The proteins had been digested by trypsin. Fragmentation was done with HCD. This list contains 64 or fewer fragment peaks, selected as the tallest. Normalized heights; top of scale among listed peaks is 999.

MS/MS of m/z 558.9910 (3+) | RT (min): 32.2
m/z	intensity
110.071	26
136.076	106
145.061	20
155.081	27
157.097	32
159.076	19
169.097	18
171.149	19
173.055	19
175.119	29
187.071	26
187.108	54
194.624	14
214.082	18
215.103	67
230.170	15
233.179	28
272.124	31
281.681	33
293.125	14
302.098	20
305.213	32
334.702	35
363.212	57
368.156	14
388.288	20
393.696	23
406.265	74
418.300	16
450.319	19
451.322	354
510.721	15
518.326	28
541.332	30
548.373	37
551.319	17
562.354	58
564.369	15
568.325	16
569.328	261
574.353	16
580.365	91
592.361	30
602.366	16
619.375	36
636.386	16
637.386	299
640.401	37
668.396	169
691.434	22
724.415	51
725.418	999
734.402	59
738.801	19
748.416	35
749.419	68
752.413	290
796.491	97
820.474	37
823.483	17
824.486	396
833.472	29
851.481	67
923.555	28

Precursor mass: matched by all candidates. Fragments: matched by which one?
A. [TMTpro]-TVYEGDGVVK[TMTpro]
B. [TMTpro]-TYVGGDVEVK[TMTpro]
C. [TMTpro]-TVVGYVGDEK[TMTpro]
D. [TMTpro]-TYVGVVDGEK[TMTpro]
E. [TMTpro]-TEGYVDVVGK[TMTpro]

[TMTpro]-TYVGVVDGEK[TMTpro], candidate D.

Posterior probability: 99%
Ion assignments:
725.42 → b4
824.49 → b5
451.32 → y1
637.39 → y3
752.41 → y4
569.33 → b2
668.40 → b3
136.08 → Y immonium
796.49 → a5
580.37 → y2
406.27 → b1
215.10 → int VD
851.48 → y5
734.40 → y4-H2O
562.35 → y2-H2O
187.11 → int VD-CO
640.40 → a3
619.38 → y3-H2O
281.68 → y2-H2O^2
157.10 → int VG
305.21 → tag ion
272.12 → int VDG
541.33 → a2
833.47 → y5-H2O
923.56 → b6
187.07 → int GE
302.10 → int DGE
145.06 → int DG-CO
173.06 → int DG
159.08 → int GE-CO
551.32 → b2-H2O